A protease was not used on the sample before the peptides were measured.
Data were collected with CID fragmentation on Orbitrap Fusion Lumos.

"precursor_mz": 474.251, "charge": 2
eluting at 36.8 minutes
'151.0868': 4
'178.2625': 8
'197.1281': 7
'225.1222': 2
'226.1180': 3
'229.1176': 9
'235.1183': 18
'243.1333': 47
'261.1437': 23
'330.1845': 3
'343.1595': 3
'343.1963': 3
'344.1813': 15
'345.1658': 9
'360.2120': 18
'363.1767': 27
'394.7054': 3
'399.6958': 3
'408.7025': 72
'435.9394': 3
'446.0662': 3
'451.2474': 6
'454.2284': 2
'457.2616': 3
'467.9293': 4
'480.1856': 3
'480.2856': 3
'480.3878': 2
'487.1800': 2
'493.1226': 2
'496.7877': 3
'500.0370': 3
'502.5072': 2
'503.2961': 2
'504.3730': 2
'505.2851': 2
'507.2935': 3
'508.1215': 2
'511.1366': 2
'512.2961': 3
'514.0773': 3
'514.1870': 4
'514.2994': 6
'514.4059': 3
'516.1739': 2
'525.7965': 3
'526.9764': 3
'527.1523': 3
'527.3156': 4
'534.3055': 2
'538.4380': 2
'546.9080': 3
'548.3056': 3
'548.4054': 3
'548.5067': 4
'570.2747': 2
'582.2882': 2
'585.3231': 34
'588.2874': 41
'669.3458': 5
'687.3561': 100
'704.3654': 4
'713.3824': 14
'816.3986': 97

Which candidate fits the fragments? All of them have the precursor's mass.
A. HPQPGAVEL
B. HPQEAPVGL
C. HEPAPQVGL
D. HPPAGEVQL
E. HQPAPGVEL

A (HPQPGAVEL). The number of matched b and y ions is 11 for A, 6 for B, 2 for C, 4 for D and 9 for E.

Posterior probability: 99%
Assigned peaks: 226.12 [internal PQ], 229.12 [internal VE], 235.12 [b2], 243.13 [y2-H2O], 261.14 [y2], 344.18 [b7++], 345.17 [b3-H2O], 360.21 [y3], 363.18 [b3], 399.70 [b8-H2O++], 408.70 [b8++], 454.23 [internal PGAVE], 570.27 [b6-H2O], 585.32 [y6], 588.29 [b6], 669.35 [b7-H2O], 687.36 [b7], 713.38 [y7], 816.40 [b8]